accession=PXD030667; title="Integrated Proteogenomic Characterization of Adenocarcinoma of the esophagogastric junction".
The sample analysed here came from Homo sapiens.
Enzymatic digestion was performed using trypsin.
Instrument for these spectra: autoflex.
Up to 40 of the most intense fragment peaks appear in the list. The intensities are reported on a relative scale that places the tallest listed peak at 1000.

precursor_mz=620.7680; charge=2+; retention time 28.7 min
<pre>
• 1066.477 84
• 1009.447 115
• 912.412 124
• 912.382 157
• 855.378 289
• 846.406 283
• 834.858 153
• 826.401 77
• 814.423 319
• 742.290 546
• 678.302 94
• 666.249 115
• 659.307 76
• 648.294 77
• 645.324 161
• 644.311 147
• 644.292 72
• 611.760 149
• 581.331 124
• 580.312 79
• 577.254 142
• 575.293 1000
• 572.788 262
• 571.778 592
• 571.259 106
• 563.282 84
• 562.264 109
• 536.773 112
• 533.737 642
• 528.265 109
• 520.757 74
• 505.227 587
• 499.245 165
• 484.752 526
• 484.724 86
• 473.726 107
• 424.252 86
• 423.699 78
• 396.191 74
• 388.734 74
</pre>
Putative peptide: none found
Observed mass: 1239.521 Da